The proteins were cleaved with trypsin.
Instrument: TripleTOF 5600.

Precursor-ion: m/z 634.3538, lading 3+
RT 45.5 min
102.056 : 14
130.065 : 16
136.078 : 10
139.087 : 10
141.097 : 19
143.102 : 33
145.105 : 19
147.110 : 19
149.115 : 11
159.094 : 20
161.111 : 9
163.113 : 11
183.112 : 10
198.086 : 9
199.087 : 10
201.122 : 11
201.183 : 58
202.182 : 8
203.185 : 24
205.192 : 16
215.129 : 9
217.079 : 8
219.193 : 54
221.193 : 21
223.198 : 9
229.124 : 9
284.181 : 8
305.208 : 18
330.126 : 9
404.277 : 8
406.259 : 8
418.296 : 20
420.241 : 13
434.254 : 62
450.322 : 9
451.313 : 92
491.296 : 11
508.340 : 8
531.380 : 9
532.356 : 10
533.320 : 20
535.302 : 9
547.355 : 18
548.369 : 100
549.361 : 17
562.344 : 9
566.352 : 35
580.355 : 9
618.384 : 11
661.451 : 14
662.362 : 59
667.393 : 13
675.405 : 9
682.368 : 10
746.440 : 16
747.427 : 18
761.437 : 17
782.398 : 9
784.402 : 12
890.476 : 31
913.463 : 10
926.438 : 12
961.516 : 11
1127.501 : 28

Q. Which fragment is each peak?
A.
451.313 → y1 +K[+304.2054]
548.369 → y2 +P
661.451 → y3 +I
434.254 → b1 +[+304.2054]-E
535.302 → b2 +T
682.368 → b3 +F
926.438 → b5 +ED
1127.501 → b7 +SN
406.259 → a1
102.056 → immonium E

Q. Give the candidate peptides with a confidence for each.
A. [+304.2054]-ETFEDSNLIPK[+304.2054]
Estimated confidence: 0.99
Competing matches: n/a

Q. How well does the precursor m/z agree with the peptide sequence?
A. The deviation from the calculated m/z of 634.3540 is -0.4 ppm.

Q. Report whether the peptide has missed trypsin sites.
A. It has none.